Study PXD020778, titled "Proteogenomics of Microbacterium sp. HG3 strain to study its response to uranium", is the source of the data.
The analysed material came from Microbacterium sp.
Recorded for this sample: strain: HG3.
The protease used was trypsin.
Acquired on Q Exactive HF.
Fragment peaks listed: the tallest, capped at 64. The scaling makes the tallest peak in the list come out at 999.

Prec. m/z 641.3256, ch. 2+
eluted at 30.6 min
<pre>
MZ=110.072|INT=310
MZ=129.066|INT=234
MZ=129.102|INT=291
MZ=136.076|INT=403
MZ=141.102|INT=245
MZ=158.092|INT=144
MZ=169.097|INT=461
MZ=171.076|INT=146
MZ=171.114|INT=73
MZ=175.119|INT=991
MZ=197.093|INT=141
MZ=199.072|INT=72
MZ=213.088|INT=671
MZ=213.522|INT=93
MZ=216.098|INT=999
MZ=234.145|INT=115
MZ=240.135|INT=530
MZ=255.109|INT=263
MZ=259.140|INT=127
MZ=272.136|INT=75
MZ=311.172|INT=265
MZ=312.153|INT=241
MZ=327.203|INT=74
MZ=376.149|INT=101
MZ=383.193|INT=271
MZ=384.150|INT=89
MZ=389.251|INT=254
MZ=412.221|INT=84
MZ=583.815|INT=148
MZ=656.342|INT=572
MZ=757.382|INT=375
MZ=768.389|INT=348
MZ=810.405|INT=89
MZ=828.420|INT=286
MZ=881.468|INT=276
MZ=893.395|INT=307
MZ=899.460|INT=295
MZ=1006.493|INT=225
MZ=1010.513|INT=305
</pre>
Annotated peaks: [(175.119, "y_1"), (389.251, "y_3"), (768.389, "y_6"), (881.468, "y_7"), (1010.513, "y_8"), (583.815, "y_9++"), (272.136, "b_2"), (893.395, "b_7"), (1006.493, "b_8"), (158.092, "y_1-NH3"), (259.140, "y_2-NH3"), (255.109, "b_2-NH3"), (384.150, "b_3-NH3"), (136.076, "immonium Y")]
Top hit: DREISYELTR
Assignment confidence: near certain
Runners-up: nothing close
Formula: C54H88N16O20
Monoisotopic mass: 1280.6361 Da
Precursor error: +0.4 ppm
Matched intensity: 36%
Observed mass: 1280.637 Da
Order not fixed by the main ion series: S5-E7